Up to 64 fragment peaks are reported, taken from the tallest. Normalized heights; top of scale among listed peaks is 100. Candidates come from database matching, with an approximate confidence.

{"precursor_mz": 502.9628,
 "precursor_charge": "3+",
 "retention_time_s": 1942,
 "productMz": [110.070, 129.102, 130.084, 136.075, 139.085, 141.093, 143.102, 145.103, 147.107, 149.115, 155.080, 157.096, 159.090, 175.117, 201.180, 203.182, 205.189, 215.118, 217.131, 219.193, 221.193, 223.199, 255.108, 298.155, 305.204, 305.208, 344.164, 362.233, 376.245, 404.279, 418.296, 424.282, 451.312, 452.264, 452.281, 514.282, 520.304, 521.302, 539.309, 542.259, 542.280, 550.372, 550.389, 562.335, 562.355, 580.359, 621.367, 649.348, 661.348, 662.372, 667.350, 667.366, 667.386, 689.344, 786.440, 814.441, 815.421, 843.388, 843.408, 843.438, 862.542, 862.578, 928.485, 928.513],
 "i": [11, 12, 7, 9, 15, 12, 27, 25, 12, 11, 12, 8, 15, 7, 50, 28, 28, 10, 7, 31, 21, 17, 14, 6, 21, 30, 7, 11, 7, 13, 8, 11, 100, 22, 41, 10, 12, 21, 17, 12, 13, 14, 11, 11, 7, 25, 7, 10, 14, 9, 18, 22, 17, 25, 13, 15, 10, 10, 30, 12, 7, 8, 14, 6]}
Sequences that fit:
1. [iTRAQ8plex]-FSQFLEK[iTRAQ8plex] (confidence 0.99)
Modifications: an iTRAQ 8-plex tag on the N-terminus and an iTRAQ 8-plex tag on K7; Share of listed intensity explained: 26%; Bond coverage: 6 of 6; Protein's organism: Felis catus; Measured neutral mass: 1505.867 Da
Peak identities: 451.312 is y1, 452.281 is b1, 580.359 is y2, 667.366 is b3, 521.302 is b2-H2O, 539.309 is b2, 814.441 is b4, 786.440 is a4, 424.282 is a1, 649.348 is b3-H2O, 562.355 is y2-H2O

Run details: The sample under study is from Felis catus. Sample details: time: 7 days post-infection. The peptides result from digestion with trypsin. Instrument of acquisition: TripleTOF 5600.